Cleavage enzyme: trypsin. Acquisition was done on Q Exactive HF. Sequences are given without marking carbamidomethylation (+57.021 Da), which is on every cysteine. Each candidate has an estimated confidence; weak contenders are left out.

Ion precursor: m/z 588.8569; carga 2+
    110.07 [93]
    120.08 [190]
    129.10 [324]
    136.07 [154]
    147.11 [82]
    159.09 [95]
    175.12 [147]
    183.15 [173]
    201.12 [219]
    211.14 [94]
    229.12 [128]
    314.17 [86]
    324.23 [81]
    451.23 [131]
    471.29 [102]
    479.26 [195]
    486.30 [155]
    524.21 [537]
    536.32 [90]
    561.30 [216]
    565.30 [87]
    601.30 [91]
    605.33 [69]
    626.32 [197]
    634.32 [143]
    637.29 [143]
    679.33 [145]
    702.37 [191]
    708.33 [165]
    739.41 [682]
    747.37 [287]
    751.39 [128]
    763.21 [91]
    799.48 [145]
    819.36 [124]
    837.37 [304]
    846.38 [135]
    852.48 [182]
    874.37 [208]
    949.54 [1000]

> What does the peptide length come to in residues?
Number of residues: 10.

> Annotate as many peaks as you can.
120.08	immonium F
129.10	y1-H2O
147.11	y1
211.14	b2-NH3
324.23	internal-PIL
471.29	internal-PILF
479.26	y4
626.32	y5
739.41	y6
852.48	y7
949.54	y8

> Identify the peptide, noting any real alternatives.
KVPILFFANK (confident)

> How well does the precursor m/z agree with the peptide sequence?
Taking 588.8606 as the calculated m/z, the error equals -6.3 ppm.

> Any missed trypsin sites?
Missed cleavages: 1; C-terminal to K1.

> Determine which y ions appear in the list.
y1, y4, y5, y6, y7 and y8.